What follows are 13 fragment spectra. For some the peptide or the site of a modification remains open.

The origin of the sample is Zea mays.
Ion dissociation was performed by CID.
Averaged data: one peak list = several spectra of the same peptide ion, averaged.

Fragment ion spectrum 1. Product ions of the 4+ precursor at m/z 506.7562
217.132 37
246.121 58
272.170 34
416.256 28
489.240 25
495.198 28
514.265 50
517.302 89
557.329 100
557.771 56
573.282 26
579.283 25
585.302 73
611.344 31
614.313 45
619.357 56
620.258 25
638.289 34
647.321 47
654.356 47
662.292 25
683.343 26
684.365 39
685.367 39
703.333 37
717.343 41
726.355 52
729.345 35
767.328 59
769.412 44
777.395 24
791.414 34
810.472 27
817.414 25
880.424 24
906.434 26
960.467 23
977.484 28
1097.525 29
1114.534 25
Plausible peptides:
  C[Carbamidomethyl]IWISHIHADHHTGLAR, probability 99%
Bond coverage: 9 of 16
Marked peaks: y5 at 517.302, a2 at 246.121, y10^2 at 557.771, y13^2 at 726.355, y6 at 654.356, y11^2 at 614.313, y13-H2O^2 at 717.343, y7 at 791.414, y10-NH3 at 1097.525, y4 at 416.256, y9 at 977.484, b4 at 573.282, y8 at 906.434, y10 at 1114.534, y9^2 at 489.240, y9-NH3 at 960.467

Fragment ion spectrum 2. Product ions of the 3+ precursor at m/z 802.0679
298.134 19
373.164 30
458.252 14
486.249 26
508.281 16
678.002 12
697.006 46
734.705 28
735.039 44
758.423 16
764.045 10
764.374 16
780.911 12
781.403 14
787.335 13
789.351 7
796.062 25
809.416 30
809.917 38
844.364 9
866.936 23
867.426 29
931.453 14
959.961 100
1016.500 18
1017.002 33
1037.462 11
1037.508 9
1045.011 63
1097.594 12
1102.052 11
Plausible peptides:
  DSIGLGEDGPTHQPIEHLVSFR, probability 90%
Bond coverage: 11 of 21
Protein match: Transketolase, chloroplastic (Q7SIC9)
Marked peaks: y17^2 at 959.961, y19^2 at 1045.011, y19^3 at 697.006, y20^3+i at 735.039, y14^2+i at 809.917, y18^2+i at 1017.002, b4 at 373.164, y14^2 at 809.416, y15^2+i at 867.426, y20^3 at 734.705, b5 at 486.249, precursor-H2O^3 at 796.062, y15^2 at 866.936, b3-H2O at 298.134, y18^2 at 1016.500, y4 at 508.281, y6 at 758.423, y13^2+i at 781.403, a5 at 458.252, y16^2 at 931.453, b8 at 787.335, y13^2 at 780.911, y9 at 1097.594, b9 at 844.364

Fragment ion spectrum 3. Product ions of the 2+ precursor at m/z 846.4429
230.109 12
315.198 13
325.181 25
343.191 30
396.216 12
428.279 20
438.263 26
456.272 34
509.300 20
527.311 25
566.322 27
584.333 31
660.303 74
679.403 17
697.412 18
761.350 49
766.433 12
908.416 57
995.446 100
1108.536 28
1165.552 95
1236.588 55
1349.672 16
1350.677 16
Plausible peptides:
  AASILAGLSFTPEMQR, probability 99%
Bond coverage: 9 of 15
Marked peaks: y8 at 995.446, y10 at 1165.552, y5 at 660.303, y7 at 908.416, y11 at 1236.588, y6 at 761.350, b5 at 456.272, b7 at 584.333, b4 at 343.191, y9 at 1108.536, b7-H2O at 566.322, b5-H2O at 438.263, b4-H2O at 325.181, b6 at 527.311, b6-H2O at 509.300, a5 at 428.279, b8 at 697.412, b8-H2O at 679.403, y12+i at 1350.677, y12 at 1349.672, a4 at 315.198, b3 at 230.109, b9-H2O at 766.433

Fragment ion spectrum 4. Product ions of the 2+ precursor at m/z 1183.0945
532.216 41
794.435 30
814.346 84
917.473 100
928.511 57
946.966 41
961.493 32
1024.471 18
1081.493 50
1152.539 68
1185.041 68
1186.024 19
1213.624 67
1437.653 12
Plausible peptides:
  DTDLSPGQPLQPGMPSSGVGVIGR, probability 60%
Marked peaks: y19^2 at 917.473, b8 at 814.346, b11 at 1152.539, y13 at 1213.624, y10 at 928.511, b5 at 532.216, b10 at 1024.471, b14 at 1437.653

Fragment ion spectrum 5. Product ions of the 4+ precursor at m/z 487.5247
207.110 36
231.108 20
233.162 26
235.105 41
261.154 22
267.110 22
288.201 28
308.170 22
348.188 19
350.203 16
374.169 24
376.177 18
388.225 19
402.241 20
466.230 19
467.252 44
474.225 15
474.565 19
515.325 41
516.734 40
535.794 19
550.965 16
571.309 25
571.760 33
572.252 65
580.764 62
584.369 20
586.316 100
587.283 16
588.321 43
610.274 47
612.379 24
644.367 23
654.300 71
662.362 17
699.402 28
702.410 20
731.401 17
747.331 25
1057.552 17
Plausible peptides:
  AILGHAAAGKPSSSSPLNLR, probability 90%
Bond coverage: 7 of 19
Marked peaks: y18^3 at 588.321, y4 at 515.325, y2 at 288.201, y6 at 699.402, y5 at 612.379, y3 at 402.241, y10 at 1057.552, y6^2 at 350.203

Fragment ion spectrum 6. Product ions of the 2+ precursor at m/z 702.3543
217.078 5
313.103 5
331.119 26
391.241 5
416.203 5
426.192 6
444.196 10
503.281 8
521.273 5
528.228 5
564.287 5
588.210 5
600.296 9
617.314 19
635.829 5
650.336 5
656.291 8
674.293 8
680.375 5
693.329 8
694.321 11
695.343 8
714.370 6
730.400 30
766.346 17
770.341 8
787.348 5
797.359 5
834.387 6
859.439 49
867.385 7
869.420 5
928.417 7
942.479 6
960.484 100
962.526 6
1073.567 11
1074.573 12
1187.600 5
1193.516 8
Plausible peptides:
  DTNITEINNEIK, probability 99%
Bond coverage: 7 of 11
Marked peaks: y8 at 960.484, y7 at 859.439, y6 at 730.400, b3 at 331.119, y5 at 617.314, y9+i at 1074.573, y9 at 1073.567, b4 at 444.196, y5-NH3 at 600.296, y4 at 503.281, precursor-H2O^2 at 693.329, b6 at 674.293, b7-NH3 at 770.341, b4-H2O at 426.192, y8-H2O at 942.479, y11-H2O^2 at 635.829, b2 at 217.078, a4 at 416.203, b5-NH3 at 528.228, y10 at 1187.600

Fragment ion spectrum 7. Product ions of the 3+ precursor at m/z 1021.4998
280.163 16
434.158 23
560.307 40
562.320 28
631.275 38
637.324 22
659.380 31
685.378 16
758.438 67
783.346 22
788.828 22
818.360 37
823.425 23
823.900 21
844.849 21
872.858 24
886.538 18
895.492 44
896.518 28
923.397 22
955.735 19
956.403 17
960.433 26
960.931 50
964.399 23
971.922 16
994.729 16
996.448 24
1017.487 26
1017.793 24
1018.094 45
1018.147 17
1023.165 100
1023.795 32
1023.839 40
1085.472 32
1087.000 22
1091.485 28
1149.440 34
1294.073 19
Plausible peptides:
  DGFNPSSIQEATGISGVEQNC[Carbamidomethyl]LVVASQVR, probability 90%
Bond coverage: 7 of 28
Protein match: Rubisco accumulation factor 1, chloroplastic (RAF1, B4FR29)
Marked peaks: y7 at 758.438, y5 at 560.307, b8 at 818.360, y6 at 659.380, b4 at 434.158, y15^2 at 823.425, y11^2 at 637.324

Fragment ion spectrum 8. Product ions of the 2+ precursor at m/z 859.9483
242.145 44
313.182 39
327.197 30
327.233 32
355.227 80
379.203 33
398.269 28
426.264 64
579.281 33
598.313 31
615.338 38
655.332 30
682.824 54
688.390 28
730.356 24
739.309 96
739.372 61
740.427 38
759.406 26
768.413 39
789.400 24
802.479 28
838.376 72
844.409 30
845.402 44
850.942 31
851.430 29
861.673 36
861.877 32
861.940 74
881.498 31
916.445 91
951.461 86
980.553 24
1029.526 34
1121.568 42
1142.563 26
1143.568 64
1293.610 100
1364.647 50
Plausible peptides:
  AAVLAN[Deamidated]GGILVC[Carbamidomethyl]EAFGR, probability 98%
Bond coverage: 10 of 16
Marked peaks: y12 at 1293.610, y6 at 739.309, y8 at 951.461, b4 at 355.227, y7 at 838.376, b5 at 426.264, y14^2 at 739.372, y13^2 at 682.824, y13 at 1364.647, b3 at 242.145, y10 at 1121.568, b9 at 768.413, a9 at 740.427, y3 at 379.203, y5 at 579.281, a4 at 327.233, b10 at 881.498, b7 at 598.313, precursor-H2O^2 at 850.942, b8 at 655.332, precursor-NH3^2 at 851.430, a5 at 398.269, b11 at 980.553, y14-H2O^2 at 730.356

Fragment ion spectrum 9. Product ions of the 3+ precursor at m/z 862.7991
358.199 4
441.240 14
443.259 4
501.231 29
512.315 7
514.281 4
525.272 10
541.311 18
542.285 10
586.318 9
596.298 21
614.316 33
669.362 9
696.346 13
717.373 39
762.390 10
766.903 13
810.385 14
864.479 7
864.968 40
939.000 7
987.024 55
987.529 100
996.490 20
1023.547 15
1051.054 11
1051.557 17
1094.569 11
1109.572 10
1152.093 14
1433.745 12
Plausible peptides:
  AVIN[Deamidated]SGAPFPVVPQVISVNPTHWR, probability 90%
Bond coverage: 11 of 23
Marked peaks: y17^2+i at 987.529, y17^2 at 987.024, y15^2 at 864.968, y12^2 at 717.373, b7-H2O at 596.298, y8 at 996.490, y19^2+i at 1051.557, y21^2 at 1152.093, internal PFPV at 441.240, y6 at 810.385, y13^2 at 766.903, y5 at 696.346, y12 at 1433.745, y19^2 at 1051.054, y20^2 at 1094.569, y9 at 1109.572, internal FPVV at 443.259

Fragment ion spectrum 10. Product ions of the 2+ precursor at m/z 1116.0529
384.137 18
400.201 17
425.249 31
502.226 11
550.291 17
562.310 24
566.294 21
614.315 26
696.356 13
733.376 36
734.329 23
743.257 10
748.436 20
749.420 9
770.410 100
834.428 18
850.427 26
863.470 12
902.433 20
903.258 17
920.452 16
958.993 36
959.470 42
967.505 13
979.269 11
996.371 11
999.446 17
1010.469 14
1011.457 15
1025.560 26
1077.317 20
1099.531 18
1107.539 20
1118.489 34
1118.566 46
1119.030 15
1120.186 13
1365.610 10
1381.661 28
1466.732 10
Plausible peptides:
  AGADIVSVHC[Carbamidomethyl]EQTSTIHLHR, probability 90%
Bond coverage: 8 of 19
Marked peaks: y16^2 at 958.993, y3 at 425.249, y11 at 1381.661, b9 at 850.427, b7 at 614.315, y4 at 562.310, y15^2 at 902.433, precursor-NH3^2 at 1107.539, b10+i at 1011.457, b10 at 1010.469, y7 at 863.470

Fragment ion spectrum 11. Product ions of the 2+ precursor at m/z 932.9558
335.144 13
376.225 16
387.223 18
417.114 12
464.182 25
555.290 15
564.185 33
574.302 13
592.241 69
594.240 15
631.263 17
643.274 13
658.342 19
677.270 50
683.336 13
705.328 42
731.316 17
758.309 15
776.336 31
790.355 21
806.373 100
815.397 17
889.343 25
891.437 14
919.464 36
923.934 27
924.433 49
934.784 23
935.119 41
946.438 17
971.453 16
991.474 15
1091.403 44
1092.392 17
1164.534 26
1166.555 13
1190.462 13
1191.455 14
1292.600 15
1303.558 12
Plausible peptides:
  ATLTWQNMITIQEC[Carbamidomethyl]R, probability 99%
Bond coverage: 11 of 14
Marked peaks: y6 at 806.373, y4 at 592.241, precursor-NH3^2 at 924.433, y5 at 705.328, y7 at 919.464, precursor-H2O^2 at 923.934, y9 at 1164.534, y3 at 464.182, y12^2 at 790.355, b4 at 387.223, b7 at 815.397, b8 at 946.438, y11-NH3^2 at 731.316, y10 at 1292.600, b5-H2O at 555.290, b6-H2O at 683.336, y2 at 335.144

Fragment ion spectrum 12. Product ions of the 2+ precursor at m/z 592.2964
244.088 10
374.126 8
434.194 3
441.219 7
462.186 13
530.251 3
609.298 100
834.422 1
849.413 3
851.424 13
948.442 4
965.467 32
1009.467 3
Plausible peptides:
  AFNELPAHER, probability 99%
Bond coverage: 6 of 9
Marked peaks: y5 at 609.298, y8 at 965.467, b4 at 462.186, y7 at 851.424, internal NE at 244.088, y3 at 441.219, y8-NH3 at 948.442, b9 at 1009.467, a4 at 434.194, y7-NH3 at 834.422

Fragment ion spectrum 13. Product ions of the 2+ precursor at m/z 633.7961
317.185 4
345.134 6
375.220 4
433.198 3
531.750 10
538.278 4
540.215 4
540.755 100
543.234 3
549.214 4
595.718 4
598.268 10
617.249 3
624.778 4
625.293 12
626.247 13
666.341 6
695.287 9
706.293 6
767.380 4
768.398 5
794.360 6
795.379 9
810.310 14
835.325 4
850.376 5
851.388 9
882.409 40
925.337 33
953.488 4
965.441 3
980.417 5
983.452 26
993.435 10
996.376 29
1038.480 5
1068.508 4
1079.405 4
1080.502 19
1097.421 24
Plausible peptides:
  ADPTSEQYEVK, probability 99%
Bond coverage: 8 of 10
Marked peaks: y9^2 at 540.755, y7 at 882.409, y8 at 983.452, y9 at 1080.502, y9-H2O^2 at 531.750, y10^2 at 598.268, y6 at 795.379, internal PTSEQY at 706.293, internal SEQ at 345.134, y5 at 666.341, precursor-H2O^2 at 624.778, y3 at 375.220, y4 at 538.278, y7-NH3^2 at 433.198, y8-H2O at 965.441, internal PTSEQ at 543.234